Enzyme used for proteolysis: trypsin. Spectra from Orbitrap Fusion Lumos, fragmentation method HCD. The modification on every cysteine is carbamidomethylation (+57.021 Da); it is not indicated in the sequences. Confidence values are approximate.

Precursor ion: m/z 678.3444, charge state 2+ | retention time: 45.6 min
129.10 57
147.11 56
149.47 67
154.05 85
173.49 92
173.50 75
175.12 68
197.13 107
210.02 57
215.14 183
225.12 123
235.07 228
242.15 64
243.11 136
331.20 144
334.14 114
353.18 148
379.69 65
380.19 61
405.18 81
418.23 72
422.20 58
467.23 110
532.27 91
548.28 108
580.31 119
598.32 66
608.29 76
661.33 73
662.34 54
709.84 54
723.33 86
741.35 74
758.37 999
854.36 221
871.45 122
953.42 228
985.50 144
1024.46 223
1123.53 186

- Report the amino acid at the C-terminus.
  Lysine (K).

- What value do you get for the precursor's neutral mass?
  M = (m/z − 1.00728) × 2 = 1354.674 Da.

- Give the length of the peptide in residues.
  The peptide has 12 residues.

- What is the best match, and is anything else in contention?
  EIQNLPENSPSK
Posterior probability: 99%

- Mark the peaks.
  y1 (147.11); y3 (331.20); y4 (418.23); y5 (532.27); y6 (661.33); y7 (758.37); y7^2+ (379.69); y8 (871.45); y9 (985.50); b5 (598.32); y1-H2O (129.10); y7-NH3 (741.35); y10-H2O^2+ (548.28); b2-H2O (225.12); b3-H2O (353.18); b4-H2O (467.23); b5-H2O (580.31); a2 (215.14); int. IQ (242.15); int. QN (243.11)
Probable second peptide in the scan: SM(+15.99)VAVMDSDTTGK, 2+, precursor 679.30. Ions: b2 (235.07); b3 (334.14); b4 (405.18); y6 (608.29); y8 (854.36); y9 (953.42); y10 (1024.46); y11 (1123.53)